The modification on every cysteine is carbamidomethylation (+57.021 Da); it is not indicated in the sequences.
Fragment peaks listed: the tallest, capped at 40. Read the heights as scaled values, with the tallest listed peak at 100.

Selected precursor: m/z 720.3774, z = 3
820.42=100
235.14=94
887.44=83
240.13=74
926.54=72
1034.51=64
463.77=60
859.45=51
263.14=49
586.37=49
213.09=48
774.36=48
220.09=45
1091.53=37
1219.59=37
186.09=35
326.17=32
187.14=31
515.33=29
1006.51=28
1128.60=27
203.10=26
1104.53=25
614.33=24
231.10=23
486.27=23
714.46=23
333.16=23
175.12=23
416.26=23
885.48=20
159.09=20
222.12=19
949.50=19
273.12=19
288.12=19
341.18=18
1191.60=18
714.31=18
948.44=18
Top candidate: VYEKPDIWSDPDKAVAVAR [near certain, 99%]
Error: +2.1 ppm
Intensity explained: 43%
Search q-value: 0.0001
Precursor neutral mass: 2158.110 Da
Peak identities: y15 2+ at 820.42, a2 at 235.14, y9 at 926.54, y9 2+ at 463.77, b2 at 263.14, y6 at 586.37, int. PDI at 326.17, y5 at 515.33, y11 at 1128.60, y7 at 714.46, y1 at 175.12, y4 at 416.26, imm. W at 159.09, int. KPD at 341.18, int. PDIWSD at 714.31

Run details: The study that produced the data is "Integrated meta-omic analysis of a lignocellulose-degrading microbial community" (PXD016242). The sample: organism: SEM1b microbial consortium (Ruminiclostridium thermocellum, Coprothermobacter proteolyticus, Methanothermobacter thermautotrophicus and others); material: cells from culture; medium: spruce cellulose medium; time: 23 h. The protease here was trypsin. Spectra were acquired by HCD fragmentation; the instrument was Q Exactive.